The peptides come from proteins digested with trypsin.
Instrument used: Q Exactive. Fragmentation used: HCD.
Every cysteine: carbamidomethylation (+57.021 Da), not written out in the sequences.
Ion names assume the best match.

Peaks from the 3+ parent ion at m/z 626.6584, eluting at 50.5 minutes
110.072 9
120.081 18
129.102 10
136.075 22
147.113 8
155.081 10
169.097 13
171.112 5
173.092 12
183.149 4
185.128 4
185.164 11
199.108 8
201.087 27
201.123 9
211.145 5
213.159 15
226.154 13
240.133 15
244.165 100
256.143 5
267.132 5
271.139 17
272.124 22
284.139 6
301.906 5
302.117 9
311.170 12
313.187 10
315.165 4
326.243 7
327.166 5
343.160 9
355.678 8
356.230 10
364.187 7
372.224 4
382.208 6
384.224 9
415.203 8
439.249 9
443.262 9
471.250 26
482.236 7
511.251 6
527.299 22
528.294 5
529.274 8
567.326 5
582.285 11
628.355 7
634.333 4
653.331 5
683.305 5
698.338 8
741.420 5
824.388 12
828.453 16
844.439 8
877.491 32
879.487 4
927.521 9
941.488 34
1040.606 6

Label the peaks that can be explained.
y1-H2O 129.102, y1 147.113, PG internal 155.081, AP internal 169.097, GL internal 171.112, a2 173.092, LP-CO internal 183.149, b2 201.087, LP internal 211.145, y2-H2O 226.154, AAP internal 240.133, y2 244.165, PW-CO internal 256.143, AAAG internal 271.139, b3 272.124, PW internal 284.139, PGM(ox) internal 302.117, AAPA internal 311.170, a4 315.165, b4 343.160, LPGM(ox) internal 415.203, y8-CH4SO++ 439.249, y8++ 471.250, b6 511.251, y4 527.299, b7 582.285, b8 653.331, PGM(ox)LPW internal 698.338, b11 824.388, y7 844.439, y8-CH4SO 877.491, y8 941.488

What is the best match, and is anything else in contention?
AEAAPAAAGGGLPGM(ox)LPWPK
Match confidence: very strong
Competing matches: none

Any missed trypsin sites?
No site was missed.

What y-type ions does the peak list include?
y1, y2, y4, y7 and y8.